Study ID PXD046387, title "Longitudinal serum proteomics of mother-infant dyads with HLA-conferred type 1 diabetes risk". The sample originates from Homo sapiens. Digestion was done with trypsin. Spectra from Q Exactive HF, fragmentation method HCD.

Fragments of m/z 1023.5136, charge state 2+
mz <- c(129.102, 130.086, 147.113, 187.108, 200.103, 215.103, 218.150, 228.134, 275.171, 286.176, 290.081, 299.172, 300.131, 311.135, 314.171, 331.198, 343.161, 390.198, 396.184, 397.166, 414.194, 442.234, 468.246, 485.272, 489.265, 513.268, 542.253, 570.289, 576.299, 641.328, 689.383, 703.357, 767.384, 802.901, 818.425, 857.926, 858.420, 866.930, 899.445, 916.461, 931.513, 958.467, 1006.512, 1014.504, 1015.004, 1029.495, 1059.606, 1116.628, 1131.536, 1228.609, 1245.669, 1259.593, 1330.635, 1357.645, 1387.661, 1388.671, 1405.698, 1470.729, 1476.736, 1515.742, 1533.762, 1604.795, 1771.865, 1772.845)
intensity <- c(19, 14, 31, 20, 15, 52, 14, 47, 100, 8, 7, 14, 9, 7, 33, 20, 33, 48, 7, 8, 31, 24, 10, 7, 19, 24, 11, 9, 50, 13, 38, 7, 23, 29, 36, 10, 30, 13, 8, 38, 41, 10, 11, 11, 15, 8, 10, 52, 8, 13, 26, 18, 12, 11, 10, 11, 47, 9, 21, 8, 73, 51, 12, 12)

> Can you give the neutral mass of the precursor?
M = (m/z − 1.00728) × 2 = 2045.013 Da.

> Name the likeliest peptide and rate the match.
VDVQAGAC(+57.02)EGKLELSVDGAK
Confidence in the match: very high

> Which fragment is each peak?
129.10 -> y1-H2O+, 130.09 -> y1-NH3+, 147.11 -> y1+, 187.11 -> a2+, 200.10 -> int(QA), 215.10 -> b2+, 218.15 -> y2+, 228.13 -> int(VQ), 275.17 -> y3+, 286.18 -> a3+, 290.08 -> int(C(+57.02)E), 299.17 -> int(VQA), 314.17 -> b3+, 343.16 -> int(DVQ), 390.20 -> y4+, 442.23 -> b4+, 485.27 -> a5+, 489.27 -> y5+, 513.27 -> b5+, 570.29 -> b6+, 576.30 -> y6+, 641.33 -> b7+, 689.38 -> y7+, 703.36 -> y13++, 767.38 -> y15++, 802.90 -> y16++, 818.43 -> y8+, 857.93 -> y17-H2O++, 858.42 -> y17-NH3++, 866.93 -> y17++, 916.46 -> y18++, 931.51 -> y9+, 1014.50 -> parent-H2O++, 1015.00 -> parent-NH3++, 1059.61 -> y10+, 1116.63 -> y11+, 1228.61 -> b12+, 1245.67 -> y12+, 1357.65 -> b13+, 1388.67 -> y13-NH3+, 1405.70 -> y13+, 1470.73 -> b14+, 1476.74 -> y14+, 1515.74 -> y15-H2O+, 1533.76 -> y15+, 1604.80 -> y16+, 1771.87 -> b17+

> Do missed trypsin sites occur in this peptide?
1; cleavage was missed after K11.

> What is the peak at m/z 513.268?
For m/z 513.268, the assignment is b5+: the first 5 residues (VDVQA), charge 1+.